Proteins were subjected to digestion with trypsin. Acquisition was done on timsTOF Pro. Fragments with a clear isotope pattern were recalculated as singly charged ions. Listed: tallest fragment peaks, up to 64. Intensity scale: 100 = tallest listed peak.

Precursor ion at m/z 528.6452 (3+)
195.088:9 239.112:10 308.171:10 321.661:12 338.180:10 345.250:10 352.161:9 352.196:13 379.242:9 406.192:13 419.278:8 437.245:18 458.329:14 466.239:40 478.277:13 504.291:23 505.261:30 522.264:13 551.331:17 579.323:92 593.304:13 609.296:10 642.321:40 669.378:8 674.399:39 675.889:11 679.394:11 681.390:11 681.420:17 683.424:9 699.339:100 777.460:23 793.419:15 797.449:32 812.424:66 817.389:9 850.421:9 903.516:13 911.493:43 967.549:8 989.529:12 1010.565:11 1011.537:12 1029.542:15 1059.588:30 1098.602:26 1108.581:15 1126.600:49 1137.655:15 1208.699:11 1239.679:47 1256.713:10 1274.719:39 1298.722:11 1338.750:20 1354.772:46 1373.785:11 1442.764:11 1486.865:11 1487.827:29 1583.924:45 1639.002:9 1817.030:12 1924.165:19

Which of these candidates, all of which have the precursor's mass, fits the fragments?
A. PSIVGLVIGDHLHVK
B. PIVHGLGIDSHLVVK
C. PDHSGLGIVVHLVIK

Best fit: B

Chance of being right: 0.99
Peak identities: 1126.60 b11+, 1239.68 b12+, 1583.92 parent+, 1274.72 y12+, 674.40 b7+, 797.45 y7+, 1098.60 a11+, 504.29 b5+, 1338.75 b13+, 1137.66 y11+, 1108.58 b11-H2O+, 458.33 y4+, 989.53 b10+, 1373.79 y13+, 1486.87 y14+, 338.18 SHL internal, 1256.71 y12-H2O+, 308.17 HGL internal, 345.25 y3+, 967.55 y9+